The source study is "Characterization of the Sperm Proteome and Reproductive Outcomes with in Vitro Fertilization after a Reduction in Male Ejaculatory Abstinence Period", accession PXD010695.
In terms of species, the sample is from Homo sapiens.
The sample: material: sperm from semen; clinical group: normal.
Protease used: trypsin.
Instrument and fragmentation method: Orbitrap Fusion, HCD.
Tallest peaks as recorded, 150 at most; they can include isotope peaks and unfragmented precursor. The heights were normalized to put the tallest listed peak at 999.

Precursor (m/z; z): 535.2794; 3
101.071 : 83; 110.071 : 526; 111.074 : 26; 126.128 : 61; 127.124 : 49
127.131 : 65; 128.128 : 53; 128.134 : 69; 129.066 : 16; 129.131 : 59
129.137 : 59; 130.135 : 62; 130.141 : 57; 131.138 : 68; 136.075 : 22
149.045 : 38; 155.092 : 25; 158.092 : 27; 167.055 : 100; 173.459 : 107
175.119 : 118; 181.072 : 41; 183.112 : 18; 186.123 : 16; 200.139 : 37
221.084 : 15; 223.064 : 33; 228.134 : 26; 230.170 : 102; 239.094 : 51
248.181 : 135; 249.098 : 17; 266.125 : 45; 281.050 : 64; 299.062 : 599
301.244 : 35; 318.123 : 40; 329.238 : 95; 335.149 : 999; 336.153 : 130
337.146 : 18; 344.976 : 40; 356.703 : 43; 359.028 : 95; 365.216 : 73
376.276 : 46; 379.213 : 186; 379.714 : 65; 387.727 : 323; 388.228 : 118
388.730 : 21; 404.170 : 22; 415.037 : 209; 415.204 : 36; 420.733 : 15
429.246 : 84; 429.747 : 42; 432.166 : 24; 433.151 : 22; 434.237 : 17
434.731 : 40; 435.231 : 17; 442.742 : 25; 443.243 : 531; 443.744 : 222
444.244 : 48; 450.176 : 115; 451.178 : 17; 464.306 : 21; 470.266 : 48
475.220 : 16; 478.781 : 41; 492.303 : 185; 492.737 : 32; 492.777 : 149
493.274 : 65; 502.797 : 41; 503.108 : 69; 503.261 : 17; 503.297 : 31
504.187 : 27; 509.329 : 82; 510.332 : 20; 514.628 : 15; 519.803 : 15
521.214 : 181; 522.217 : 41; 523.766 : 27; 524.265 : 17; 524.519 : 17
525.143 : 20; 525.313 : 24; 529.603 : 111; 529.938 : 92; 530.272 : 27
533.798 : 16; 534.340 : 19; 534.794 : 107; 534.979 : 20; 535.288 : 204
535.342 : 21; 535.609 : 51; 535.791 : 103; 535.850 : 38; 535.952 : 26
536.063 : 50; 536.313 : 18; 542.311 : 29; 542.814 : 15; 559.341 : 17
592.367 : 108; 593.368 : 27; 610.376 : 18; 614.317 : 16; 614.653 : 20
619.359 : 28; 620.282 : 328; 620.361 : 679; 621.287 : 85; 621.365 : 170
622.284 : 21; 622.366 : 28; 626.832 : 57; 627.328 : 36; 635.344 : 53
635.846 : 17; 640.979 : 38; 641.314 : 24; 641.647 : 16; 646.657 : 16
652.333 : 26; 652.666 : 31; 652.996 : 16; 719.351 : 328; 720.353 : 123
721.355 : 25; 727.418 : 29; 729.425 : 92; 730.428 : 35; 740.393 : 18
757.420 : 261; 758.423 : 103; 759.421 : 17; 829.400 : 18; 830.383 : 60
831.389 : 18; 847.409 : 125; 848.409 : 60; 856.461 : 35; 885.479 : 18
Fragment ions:
ion	m/z
y1	175.119
y2	335.149
y3	450.176
y4	521.214
y5	620.282
y6	719.351
y7	847.409
y8^2	492.737
b1	329.238
b2	492.303
b3	620.361
b4	757.420
b4^2	379.213
b5	885.479
b5^2	443.243
b6^2	492.777
b7^2	542.311
b9^2	635.344
y1-NH3	158.092
y2-NH3	318.123
y3-H2O	432.166
y3-NH3	433.151
y4-NH3	504.187
y7-NH3	830.383
b4-NH3	740.393
b5-H2O^2	434.237
b5-NH3^2	434.731
b9-NH3^2	626.832
a1	301.244
a2	464.306
a3	592.367
a4	729.425
prec-NH3^3	529.603
internal QV-CO	200.139
internal QV	228.134
internal QH	266.125
immonium Q	101.071
immonium H	110.071
immonium Y	136.075
whole tag	230.170
tag reporter	126.128
tag reporter	127.124
tag reporter	127.131
tag reporter	128.128
tag reporter	128.134
tag reporter	129.131
tag reporter	129.137
tag reporter	130.135
tag reporter	130.141
tag reporter	131.138
immonium H iso1	111.074
y2 iso1	336.153
b4^2 iso1	379.714
b5-NH3^2 iso1	435.231
b5^2 iso1	443.744
b5^2 iso2	444.244
y3 iso1	451.178
y4 iso1	522.217
prec-NH3^3 iso1	529.938
prec-NH3^3 iso2	530.272
b7^2 iso1	542.814
a3 iso1	593.368
y5 iso1	621.287
b3 iso1	621.365
y5 iso2	622.284
b3 iso2	622.366
b9-NH3^2 iso1	627.328
b9^2 iso1	635.846
y6 iso1	720.353
y6 iso2	721.355
a4 iso1	730.428
b4 iso1	758.423
b4 iso2	759.421
y7-NH3 iso1	831.389
y7 iso1	848.409
Best hit: (tmt)-VYQHQVVAN(deam)C(cam)R (near certain, 99%)
Mods: a TMT 6/10/11-plex tag on the N-terminus, deamidation on N9 and carbamidomethylation on C10
Precursor mass error: +1.5 ppm
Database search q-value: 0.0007
Protein's organism: Homo sapiens
Observed mass: 1602.816 Da
Order not fixed by the main ion series: none